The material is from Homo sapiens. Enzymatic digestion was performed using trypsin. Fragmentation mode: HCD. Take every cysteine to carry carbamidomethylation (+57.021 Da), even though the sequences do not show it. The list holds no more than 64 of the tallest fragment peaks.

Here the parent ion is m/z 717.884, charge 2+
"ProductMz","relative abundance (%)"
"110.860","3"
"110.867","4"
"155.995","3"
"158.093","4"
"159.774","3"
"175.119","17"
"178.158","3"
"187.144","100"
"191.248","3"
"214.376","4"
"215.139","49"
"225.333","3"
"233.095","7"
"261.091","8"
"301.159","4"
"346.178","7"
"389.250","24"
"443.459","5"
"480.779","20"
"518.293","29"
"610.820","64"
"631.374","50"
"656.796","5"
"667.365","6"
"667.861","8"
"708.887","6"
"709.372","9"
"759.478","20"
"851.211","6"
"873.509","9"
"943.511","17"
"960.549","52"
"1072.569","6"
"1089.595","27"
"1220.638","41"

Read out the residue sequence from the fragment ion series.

Neutral mass 1433.753 Da (precursor m/z 717.884, 2+).

Here is the y series, read from the C-terminus and starting from water plus a proton (19.018):
y1 175.119: +156.101 = R
y3 389.250: +214.131 = tentatively L/I + T, order unknown
y4 518.293: +129.043 = E
y5 631.374: +113.081 = L/I
y6 759.478: +128.104 = K
y7 873.509: +114.031 = N
y8 960.549: +87.040 = S
y9 1089.595: +129.046 = E
y10 1220.638: +131.043 = M
Last y ion to whole peptide (MH+): 214.12 = tentatively L/I + T, order unknown

b series, N-terminal end first, starting from the mass of a proton (1.007):
b2 215.139: +214.132 = tentatively L/I + T, order unknown
b3 346.178: +131.039 = M

Putting the steps together: <gap 214.132>MESNKLE<gap 214.131>R. This is not a full sequence. Each L may be isoleucine.

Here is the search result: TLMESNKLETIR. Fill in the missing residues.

The gap of 214.132 is TL, calculated 214.132.
The gap of 214.131 is TI, calculated 214.132.
Its calculated mass is 1433.755 Da, and the precursor gives 1433.753.

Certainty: confident, 99%
Ion assignments: 158.09 [y1-NH3], 175.12 [y1], 187.14 [a2], 215.14 [b2], 233.10 [int ME-CO], 261.09 [int ME], 346.18 [b3], 389.25 [y3], 480.78 [y8++], 518.29 [y4], 610.82 [y10++], 631.37 [y5], 667.37 [y11++], 667.86 [y11++ isotope], 708.89 [precursor-H2O++], 709.37 [precursor-NH3++], 759.48 [y6], 873.51 [y7], 943.51 [y8-NH3], 960.55 [y8], 1072.57 [y9-NH3], 1089.60 [y9], 1220.64 [y10]